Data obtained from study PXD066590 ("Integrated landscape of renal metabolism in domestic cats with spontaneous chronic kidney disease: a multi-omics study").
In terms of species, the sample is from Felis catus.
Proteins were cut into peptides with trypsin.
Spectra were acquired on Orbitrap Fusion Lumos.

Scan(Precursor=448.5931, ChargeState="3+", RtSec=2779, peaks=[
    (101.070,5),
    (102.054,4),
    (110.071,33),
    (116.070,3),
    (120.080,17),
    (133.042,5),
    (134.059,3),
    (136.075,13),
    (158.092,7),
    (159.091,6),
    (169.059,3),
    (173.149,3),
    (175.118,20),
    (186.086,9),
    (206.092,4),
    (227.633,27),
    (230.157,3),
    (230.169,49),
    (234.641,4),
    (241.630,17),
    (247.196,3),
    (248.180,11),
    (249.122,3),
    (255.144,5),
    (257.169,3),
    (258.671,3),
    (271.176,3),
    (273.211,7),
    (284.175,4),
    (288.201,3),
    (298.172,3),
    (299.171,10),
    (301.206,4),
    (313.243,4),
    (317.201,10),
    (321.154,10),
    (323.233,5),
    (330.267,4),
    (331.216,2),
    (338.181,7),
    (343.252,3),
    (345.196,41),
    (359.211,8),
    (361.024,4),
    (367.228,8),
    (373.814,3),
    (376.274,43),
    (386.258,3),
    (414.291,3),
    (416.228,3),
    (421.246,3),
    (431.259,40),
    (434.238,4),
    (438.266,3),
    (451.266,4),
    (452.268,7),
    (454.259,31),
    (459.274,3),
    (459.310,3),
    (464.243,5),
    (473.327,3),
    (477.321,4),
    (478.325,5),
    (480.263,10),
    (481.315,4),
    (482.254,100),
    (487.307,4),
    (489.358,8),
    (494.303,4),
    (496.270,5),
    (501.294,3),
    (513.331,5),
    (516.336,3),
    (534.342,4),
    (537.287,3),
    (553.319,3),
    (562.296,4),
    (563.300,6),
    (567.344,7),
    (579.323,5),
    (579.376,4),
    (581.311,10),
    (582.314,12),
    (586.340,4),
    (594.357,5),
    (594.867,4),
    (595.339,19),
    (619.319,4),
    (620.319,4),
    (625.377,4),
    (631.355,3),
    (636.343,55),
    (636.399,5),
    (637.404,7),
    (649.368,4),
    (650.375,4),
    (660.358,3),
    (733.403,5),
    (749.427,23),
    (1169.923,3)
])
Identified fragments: 101.07 is imm Q, 110.07 is imm H, 136.08 is imm Y, 158.09 is y1-NH3, 175.12 is y1, 186.09 is GQ internal, 230.17 is whole tag, 241.63 is b2^2, 298.17 is b3^2, 299.17 is IGQ internal, 317.20 is a1, 321.15 is y2-NH3, 338.18 is y2, 345.20 is b1, 434.24 is y3-NH3, 451.27 is y3, 454.26 is a2, 464.24 is b2-H2O, 482.25 is b2, 562.30 is y4-NH3, 567.34 is a3, 579.32 is y4, 595.34 is b3, 619.32 is y5-NH3, 636.34 is y5, 749.43 is y6
Shortlist:
- [+229.1629]-DHLIGQLYR, near certain, 99%
Modified residues: a TMT 6/10/11-plex tag on the N-terminus | Theoretical neutral mass: 1342.7560 Da | Precursor mass error: +1.1 ppm | Intensity explained: 53% | Cleavages seen: 8 of 8 | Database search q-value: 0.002 | Species: Felis catus | Stretches of unproven order: none